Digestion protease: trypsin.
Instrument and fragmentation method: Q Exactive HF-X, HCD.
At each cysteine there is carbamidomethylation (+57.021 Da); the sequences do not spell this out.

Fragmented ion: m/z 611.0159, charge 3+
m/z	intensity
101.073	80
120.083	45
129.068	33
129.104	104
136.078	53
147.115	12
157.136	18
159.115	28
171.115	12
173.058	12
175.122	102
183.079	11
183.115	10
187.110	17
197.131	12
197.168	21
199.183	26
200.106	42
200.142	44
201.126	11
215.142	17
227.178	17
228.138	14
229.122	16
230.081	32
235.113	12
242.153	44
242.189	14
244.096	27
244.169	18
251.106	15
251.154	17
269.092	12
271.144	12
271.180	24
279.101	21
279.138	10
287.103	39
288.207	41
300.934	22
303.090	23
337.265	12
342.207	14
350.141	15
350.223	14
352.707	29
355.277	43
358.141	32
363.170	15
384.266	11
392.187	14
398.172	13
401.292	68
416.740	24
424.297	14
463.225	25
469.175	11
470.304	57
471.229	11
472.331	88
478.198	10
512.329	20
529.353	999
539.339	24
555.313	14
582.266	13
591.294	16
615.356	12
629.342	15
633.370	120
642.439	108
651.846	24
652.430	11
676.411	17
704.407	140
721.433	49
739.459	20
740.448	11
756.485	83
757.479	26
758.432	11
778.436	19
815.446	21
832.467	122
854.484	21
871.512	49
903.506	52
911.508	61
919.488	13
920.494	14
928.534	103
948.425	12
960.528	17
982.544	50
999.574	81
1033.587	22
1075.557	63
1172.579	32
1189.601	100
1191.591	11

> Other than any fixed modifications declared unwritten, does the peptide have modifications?
Negative.

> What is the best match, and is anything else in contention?
KLLDYAQAGDNIGALLR - 99%

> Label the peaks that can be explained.
imm Q at 101.073 | AG internal at 129.068 | imm Y at 136.078 | IG internal at 171.115 | GD internal at 173.058 | y1 at 175.122 | LL-CO internal at 199.183 | AQ internal at 200.106 | NI-CO internal at 200.142 | LD-CO internal at 201.126 | LL internal at 227.178 | NI internal at 228.138 | LD internal at 229.122 | DN internal at 230.081 | YA internal at 235.113 | IGA internal at 242.153 | b2 at 242.189 | AGD internal at 244.096 | DY-CO internal at 251.106 | AQA internal at 271.144 | y2-NH3 at 271.180 | DY internal at 279.101 | GDN internal at 287.103 | y2 at 288.207 | b3-H2O at 337.265 | LLD internal at 342.207 | DYA internal at 350.141 | b6²⁺ at 352.707 | b3 at 355.277 | AGDN internal at 358.141 | YAQ internal at 363.170 | y3-NH3 at 384.266 | LDY internal at 392.187 | y3 at 401.292 | b7²⁺ at 416.740 | LDYA internal at 463.225 | b4 at 470.304 | y4 at 472.331 | DYAQ internal at 478.198 | y5-NH3 at 512.329 | y5 at 529.353 | y11-H2O²⁺ at 555.313 | b5-H2O at 615.356 | b5 at 633.370 | y6 at 642.439 | b12²⁺ at 651.846 | a6 at 676.411 | b6 at 704.407 | y7-NH3 at 739.459 | y7 at 756.485 | b7-NH3 at 815.446 | b7 at 832.467 | y8-NH3 at 854.484 | y8 at 871.512 | b8 at 903.506 | y9-NH3 at 911.508 | y9 at 928.534 | b9 at 960.528 | y10-NH3 at 982.544 | y10 at 999.574 | b10 at 1075.557 | b11-NH3 at 1172.579 | b11 at 1189.601

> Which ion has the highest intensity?
You are looking at y5 at m/z 529.353, which corresponds to the last 5 residues (GALLR), charge 1+.

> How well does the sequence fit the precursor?
Theory gives m/z 611.0073; the error is then +14.1 ppm.

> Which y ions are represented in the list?
y1, y2, y3, y4, y5, y6, y7, y8, y9 and y10.